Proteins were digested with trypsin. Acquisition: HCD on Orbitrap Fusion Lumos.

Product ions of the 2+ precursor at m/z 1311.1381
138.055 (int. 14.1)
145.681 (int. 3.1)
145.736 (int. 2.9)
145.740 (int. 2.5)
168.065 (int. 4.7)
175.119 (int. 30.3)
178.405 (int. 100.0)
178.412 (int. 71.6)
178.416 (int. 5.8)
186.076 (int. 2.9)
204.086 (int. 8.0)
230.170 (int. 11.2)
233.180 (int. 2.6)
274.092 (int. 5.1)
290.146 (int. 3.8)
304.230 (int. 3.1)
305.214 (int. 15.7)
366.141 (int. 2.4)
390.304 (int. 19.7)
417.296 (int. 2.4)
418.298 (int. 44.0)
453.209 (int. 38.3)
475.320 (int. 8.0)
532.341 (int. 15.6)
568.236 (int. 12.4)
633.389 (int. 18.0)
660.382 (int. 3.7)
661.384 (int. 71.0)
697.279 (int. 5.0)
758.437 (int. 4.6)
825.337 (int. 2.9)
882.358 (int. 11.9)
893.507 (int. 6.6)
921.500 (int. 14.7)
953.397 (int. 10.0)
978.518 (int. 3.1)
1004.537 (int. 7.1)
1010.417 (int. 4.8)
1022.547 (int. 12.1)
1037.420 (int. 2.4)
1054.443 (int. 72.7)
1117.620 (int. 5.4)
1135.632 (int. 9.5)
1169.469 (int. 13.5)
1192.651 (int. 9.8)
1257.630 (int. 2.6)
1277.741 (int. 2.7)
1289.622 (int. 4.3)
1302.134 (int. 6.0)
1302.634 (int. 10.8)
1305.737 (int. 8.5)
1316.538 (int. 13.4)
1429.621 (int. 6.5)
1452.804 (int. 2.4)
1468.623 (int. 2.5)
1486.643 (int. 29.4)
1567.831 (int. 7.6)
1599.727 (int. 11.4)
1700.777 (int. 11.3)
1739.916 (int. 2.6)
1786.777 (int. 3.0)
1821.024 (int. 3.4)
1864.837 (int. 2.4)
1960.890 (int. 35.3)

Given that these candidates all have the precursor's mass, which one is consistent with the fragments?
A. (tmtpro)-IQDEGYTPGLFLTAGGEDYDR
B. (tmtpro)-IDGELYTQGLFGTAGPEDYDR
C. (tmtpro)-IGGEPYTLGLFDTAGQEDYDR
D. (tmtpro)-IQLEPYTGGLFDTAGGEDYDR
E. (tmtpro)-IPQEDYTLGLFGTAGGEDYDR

C, sequence (tmtpro)-IGGEPYTLGLFDTAGQEDYDR.

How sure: 99%
Interpreted peaks: 175.12 [y1], 290.15 [y2], 453.21 [y3], 568.24 [y4], 697.28 [y5], 825.34 [y6], 882.36 [y7], 953.40 [y8], 1054.44 [y9], 1169.47 [y10], 1316.54 [y11], 1429.62 [y12], 1486.64 [y13], 1599.73 [y14], 1700.78 [y15], 1960.89 [y17], 418.30 [b1], 475.32 [b2], 532.34 [b3], 661.38 [b4], 758.44 [b5], 921.50 [b6], 1022.55 [b7], 1135.63 [b8], 1192.65 [b9], 1305.74 [b10], 1452.80 [b11], 1567.83 [b12], 1739.92 [b14], 1037.42 [y9-NH3], 1468.62 [y13-H2O], 1004.54 [b7-H2O], 1117.62 [b8-H2O], 390.30 [a1], 633.39 [a4], 893.51 [a6], 1277.74 [a10], 1302.13 [precursor-H2O(2+)], 1302.63 [precursor-NH3(2+)], 305.21 [cleaved tag]